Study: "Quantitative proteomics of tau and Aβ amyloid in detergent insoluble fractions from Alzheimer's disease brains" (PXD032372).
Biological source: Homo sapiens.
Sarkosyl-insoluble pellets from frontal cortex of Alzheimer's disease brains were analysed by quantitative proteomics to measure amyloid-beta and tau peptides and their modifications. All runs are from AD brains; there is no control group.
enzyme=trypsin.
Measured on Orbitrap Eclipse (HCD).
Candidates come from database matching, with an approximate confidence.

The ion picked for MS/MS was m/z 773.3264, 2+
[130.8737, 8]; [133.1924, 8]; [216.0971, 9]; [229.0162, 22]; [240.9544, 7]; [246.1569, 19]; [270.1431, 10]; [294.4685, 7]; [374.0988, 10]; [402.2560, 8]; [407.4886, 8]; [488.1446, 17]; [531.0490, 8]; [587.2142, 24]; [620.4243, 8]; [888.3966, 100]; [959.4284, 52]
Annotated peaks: y2 at 246.1569, y8 at 888.3966, y9 at 959.4284, b3 at 374.0988, b4 at 488.1446, b5 at 587.2142, internal TN at 216.0971
Hits:
* C[+39.9949]ETNVAPNC[+57.0215]GVDAR, possible
Neutral mass: 1544.638 Da